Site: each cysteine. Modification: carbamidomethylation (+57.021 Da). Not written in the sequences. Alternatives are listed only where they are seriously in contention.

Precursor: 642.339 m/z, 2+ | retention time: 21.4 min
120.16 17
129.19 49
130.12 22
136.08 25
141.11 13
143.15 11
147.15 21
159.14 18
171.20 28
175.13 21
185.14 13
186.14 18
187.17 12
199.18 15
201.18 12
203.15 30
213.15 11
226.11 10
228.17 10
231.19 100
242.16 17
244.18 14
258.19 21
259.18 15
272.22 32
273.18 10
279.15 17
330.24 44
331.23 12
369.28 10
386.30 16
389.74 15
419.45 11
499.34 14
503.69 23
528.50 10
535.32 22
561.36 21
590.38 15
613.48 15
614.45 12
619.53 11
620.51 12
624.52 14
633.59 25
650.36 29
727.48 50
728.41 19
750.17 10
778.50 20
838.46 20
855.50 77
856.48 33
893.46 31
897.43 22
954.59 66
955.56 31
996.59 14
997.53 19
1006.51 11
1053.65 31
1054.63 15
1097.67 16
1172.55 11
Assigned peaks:
mz,ion
175.13,y1 +R
272.22,y2 +P
386.30,y3 +N
499.34,y4 +L
613.48,y5 +N
727.48,y6 +N
855.50,y7 +Q
954.59,y8 +V
1053.65,y9 +V
231.19,b2 +TE
330.24,b3 +V
369.28,y3-NH3
838.46,y7-NH3
213.15,b2-H2O
203.15,a2
633.59,precursor-H2O++
728.41,y6 isotope
856.48,y7 isotope
955.56,y8 isotope
1054.63,y9 isotope
Best hit: TEVVQNNLNPR (confidence 99%)
Calculated mass: 1282.6630 Da; Explained intensity: 47%; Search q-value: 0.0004; Precursor neutral mass: 1282.663 Da; Residues whose order the peaks leave open: T1-E2

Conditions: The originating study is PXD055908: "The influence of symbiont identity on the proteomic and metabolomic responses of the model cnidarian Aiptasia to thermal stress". Organism of origin: Exaiptasia diaphana. Sample details: material: host tissue fraction (symbionts removed). Protein cleavage by trypsin. Acquired on Orbitrap Fusion Lumos with HCD. Expect fragment mass errors of up to 0.5 m/z.